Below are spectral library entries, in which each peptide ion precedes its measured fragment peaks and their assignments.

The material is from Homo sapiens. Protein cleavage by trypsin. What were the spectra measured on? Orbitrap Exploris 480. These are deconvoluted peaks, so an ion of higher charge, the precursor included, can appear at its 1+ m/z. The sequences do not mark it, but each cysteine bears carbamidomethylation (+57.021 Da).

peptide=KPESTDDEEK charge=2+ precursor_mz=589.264
110.07=20
113.07=4
115.09=5
129.10=20 (y1-18)
130.09=5 (y1-17)
134.04=2
142.45=2
147.08=2
147.11=9 (y1)
149.02=3
163.07=3
167.09=2
218.15=2
221.08=2
225.10=2
226.15=3 (b2)
226.69=5
248.32=2
258.14=4 (y2-18)
276.15=5 (y2)
405.19=2 (y3)
408.70=2
421.20=2
476.72=2
477.23=2
498.24=2
520.23=3 (y4)
532.24=3
541.26=2
555.92=4
561.27=8
567.25=3
571.25=5
574.27=2
575.28=2
580.26=10 (prec-18(2+))
651.31=2
659.31=3
773.35=2 (b7)
823.33=5 (y7)
824.35=3
902.38=7 (b8)
903.35=2
948.42=3
952.38=13 (y8)
1031.41=8 (b9)
1032.41=5 (y9-17)
1049.43=50 (y9)
1160.50=26
1178.51=100
Estimated confidence: confident

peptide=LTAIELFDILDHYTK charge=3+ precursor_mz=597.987
110.07=15 (immonium H)
120.08=71 (immonium F)
125.11=10
130.09=13 (y1-17)
133.09=11
136.08=22 (immonium Y)
142.12=26
147.11=14 (y1)
157.13=45 (int(AI-28))
160.53=9
173.09=14 (int(TA))
185.13=44 (int(AI))
187.14=67 (a2)
197.13=36 (b2-18)
215.14=58 (b2)
226.70=67
243.13=32 (int(IE))
263.14=20
268.17=30 (b3-18)
272.17=11
283.14=12
286.18=15 (b3)
302.14=10
314.17=40 (int(AIE))
411.23=10 (y3)
415.22=17 (int(TAIE))
492.75=12
536.82=9
548.28=18 (y4)
576.29=12 (y9(2+))
584.81=13
629.35=11
642.33=18
642.82=14
663.31=27 (y5)
698.87=15
711.33=12
735.38=15
753.42=11
753.89=21 (y12(2+))
754.41=19
773.38=11
776.40=55 (y6)
784.76=10
839.94=19 (y14(2+))
840.45=30 (y14(2+)+i)
844.94=12
847.43=22
886.37=16
889.47=23 (y7)
984.49=41
1004.50=68 (y8)
1006.50=12
1097.55=10
1151.57=100 (y9)
1153.60=17
1264.64=30
1264.65=33 (y10)
1375.69=30 (y11-18)
1393.70=45 (y11)
1393.72=49
1467.76=52
1577.83=47 (y13)
1579.83=58
Estimated confidence: confident